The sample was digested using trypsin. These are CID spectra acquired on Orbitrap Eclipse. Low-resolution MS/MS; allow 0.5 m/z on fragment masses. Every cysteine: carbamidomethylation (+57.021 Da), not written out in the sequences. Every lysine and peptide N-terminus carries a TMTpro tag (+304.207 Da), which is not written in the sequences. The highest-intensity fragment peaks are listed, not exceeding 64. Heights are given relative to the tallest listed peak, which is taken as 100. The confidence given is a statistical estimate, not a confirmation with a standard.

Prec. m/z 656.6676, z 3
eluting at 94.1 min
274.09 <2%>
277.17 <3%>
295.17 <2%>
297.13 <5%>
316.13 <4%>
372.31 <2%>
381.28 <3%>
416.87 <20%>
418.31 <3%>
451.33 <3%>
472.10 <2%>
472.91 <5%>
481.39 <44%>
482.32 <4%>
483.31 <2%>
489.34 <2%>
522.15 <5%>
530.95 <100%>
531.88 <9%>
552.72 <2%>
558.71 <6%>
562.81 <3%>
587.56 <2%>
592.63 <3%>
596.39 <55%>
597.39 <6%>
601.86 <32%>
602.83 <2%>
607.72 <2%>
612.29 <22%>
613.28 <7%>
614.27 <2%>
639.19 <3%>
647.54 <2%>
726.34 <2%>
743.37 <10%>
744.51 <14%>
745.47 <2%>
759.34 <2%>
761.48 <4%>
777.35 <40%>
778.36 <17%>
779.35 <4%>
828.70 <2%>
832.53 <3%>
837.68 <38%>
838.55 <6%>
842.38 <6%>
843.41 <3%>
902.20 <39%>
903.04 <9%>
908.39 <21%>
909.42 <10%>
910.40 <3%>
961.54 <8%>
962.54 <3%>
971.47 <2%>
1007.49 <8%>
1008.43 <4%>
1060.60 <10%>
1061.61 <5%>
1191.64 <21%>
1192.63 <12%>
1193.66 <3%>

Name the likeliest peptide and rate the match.
- IAGTNAEVMPAQWEF (confident, 99%)

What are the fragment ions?
y2-H2O = 277.17 | y2 = 295.17 | b6++ = 416.87 | b1 = 418.31 | b7++ = 481.39 | b2 = 489.34 | b8++ = 530.95 | b9++ = 596.39 | b4 = 647.54 | b5-H2O = 743.37 | b12++ or b5-NH3 = 744.51 | y6-H2O = 759.34 | b5 = 761.48 | y6 = 777.35 | y6 iso1 = 778.36 | b6 = 832.53 | b13++ = 837.68 | b14++ = 902.20 | y7 = 908.39 | y7 iso1 = 909.42 | b7 = 961.54 | b7 iso1 = 962.54 | y8 = 1007.49 | y8 iso1 = 1008.43 | b8 = 1060.60 | b8 iso1 = 1061.61 | b9 = 1191.64 | b9 iso1 = 1192.63

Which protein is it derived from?
Glutamine synthetase (GLUL, P15104), residues 190 to 204.

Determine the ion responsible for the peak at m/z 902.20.
The peak at m/z 902.20 is the ion b14++, which here means the first 14 residues (IAGTNAEVMPAQWE), charge 2+.

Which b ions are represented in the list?
b1, b2, b4, b5, b6, b7, b8, b9, b13 and b14.